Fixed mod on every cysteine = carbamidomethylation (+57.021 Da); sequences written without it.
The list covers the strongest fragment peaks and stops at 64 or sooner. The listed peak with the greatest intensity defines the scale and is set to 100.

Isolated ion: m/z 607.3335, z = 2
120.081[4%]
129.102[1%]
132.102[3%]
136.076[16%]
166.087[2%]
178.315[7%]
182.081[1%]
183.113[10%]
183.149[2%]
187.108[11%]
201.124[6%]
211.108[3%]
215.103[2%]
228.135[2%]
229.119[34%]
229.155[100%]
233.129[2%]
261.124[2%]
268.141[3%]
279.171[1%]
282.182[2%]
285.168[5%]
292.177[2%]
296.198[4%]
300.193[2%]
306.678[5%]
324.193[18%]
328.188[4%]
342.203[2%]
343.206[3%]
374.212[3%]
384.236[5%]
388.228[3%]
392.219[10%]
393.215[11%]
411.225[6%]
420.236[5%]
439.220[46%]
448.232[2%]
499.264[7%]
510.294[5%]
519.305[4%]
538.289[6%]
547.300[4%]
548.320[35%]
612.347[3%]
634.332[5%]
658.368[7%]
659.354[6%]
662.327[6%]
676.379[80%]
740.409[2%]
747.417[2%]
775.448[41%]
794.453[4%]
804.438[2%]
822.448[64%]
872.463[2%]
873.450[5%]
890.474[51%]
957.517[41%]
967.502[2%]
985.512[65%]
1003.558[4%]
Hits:
1) (-17.03)-QVLDVQRYPL (confidence 99%)
Modifications: cyclisation to pyroglutamate on the N-terminus | Formula: C56H88N14O16 | Intensity explained: 90% | Backbone bonds with an ion: 8 of 9 | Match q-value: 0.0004 | Taxon: Homo sapiens | Measured neutral mass: 1212.652 Da
Labelled peaks: 132.102 (y1+), 136.076 (immonium Y), 183.113 (a2+), 187.108 (DV-CO internal), 201.124 (LD-CO internal), 211.108 (b2+), 215.103 (DV internal), 228.135 (VQ internal), 229.119 (LD internal), 229.155 (y2+), 233.129 (YP-CO internal), 261.124 (YP internal), 285.168 (QR internal), 296.198 (a3+), 324.193 (b3+), 328.188 (VLD internal), 384.236 (VQR internal), 388.228 (y6++), 392.219 (y3+), 411.225 (a4+), 439.220 (b4+), 448.232 (QRY internal), 499.264 (DVQR internal), 510.294 (a5+), 538.289 (b5+), 547.300 (VQRY internal), 548.320 (y4+), 659.354 (y5-NH3+), 676.379 (y5+), 775.448 (y6+), 794.453 (a7+), 804.438 (b7-H2O+), 822.448 (b7+), 872.463 (y7-H2O+), 873.450 (y7-NH3+), 890.474 (y7+), 957.517 (a8+), 967.502 (b8-H2O+), 985.512 (b8+), 1003.558 (y8+)

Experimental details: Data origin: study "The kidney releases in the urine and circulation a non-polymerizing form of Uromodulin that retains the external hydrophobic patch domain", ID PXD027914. The analysed material came from Homo sapiens. Protein cleavage by chymotrypsin. Fragmented using HCD.